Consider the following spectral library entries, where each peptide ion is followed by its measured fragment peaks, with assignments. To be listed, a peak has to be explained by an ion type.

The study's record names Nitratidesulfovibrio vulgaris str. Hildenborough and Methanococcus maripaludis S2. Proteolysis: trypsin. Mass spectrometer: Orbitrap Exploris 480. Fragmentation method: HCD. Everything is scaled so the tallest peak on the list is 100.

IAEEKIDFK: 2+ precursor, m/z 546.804
102.056	7	imm E
120.081	18	imm F
129.103	100	y1-H2O
130.087	18	y1-NH3
147.113	49	y1
157.134	48	a2
173.093	8	internal-AE-CO
185.129	42	b2
201.088	12	internal-AE
276.172	11	y2-H2O
294.183	96	y2
314.171	8	b3
409.210	15	y3
443.214	8	b4
445.735	15	y7-H2O 2+
454.741	11	y7 2+
490.260	61	y8 2+
522.296	17	y4
571.308	13	b5
650.389	20	y5
684.396	9	b6
761.418	8	y6-H2O
779.434	29	y6
799.424	48	b7
890.471	15	y7-H2O
908.475	69	y7
979.515	78	y8
Chance of being right: 99%

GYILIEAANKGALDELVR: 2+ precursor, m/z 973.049
136.076	11	imm Y
175.120	19	y1
193.098	10	a2
199.181	8	internal-IL-CO
221.093	20	b2
227.176	10	internal-IL
334.177	100	b3
387.273	7	y3
419.266	14	a4
447.262	81	b4
516.317	38	y4
532.351	10	a5
560.348	21	b5
628.855	14	y12 2+
689.393	15	b6
693.378	20	y13 2+
744.430	13	y6
749.917	29	y14 2+
760.419	14	b7
806.460	47	y15 2+
815.465	12	y7
831.464	13	b8
862.999	21	y16 2+
872.486	75	y8
964.531	42	precursor-NH3 2+
1000.582	28	y9
1114.623	53	y10
1185.661	62	y11
1256.699	85	y12
1385.744	99	y13
1429.781	11	b14
1498.827	38	y14
1611.908	14	y15
Chance of being right: 99%

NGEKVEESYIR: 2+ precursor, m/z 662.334
102.055	8	imm E
136.076	2	imm Y
144.077	4	a2
155.045	2	b2-NH3
172.072	22	b2
175.119	14	y1
187.072	2	internal-GE
271.178	3	y2-NH3
283.105	3	b3-H2O
284.089	7	b3-NH3
288.202	3	y2
297.156	2	internal-GEK-H2O
301.116	27	b3
315.165	2	internal-GEK
411.198	2	b4-H2O
412.184	11	b4-NH3
414.234	2	internal-GEKV
429.211	6	b4
451.266	4	y3
503.768	3	y8-NH3 2+
510.272	5	b5-H2O
511.256	8	b5-NH3
512.279	28	y8 2+
528.280	16	b5
538.301	19	y4
567.796	5	y9-H2O 2+
576.801	8	y9 2+
596.309	2	y10-H2O 2+
605.311	21	y10 2+
653.330	14	precursor-H2O 2+
653.820	65	precursor-NH3 2+
657.319	5	b6
667.343	27	y5
778.380	5	y6-H2O
786.364	4	b7
796.387	92	y6
895.456	100	y7
1023.551	42	y8
1036.468	3	b9
1152.595	5	y9
Chance of being right: 99%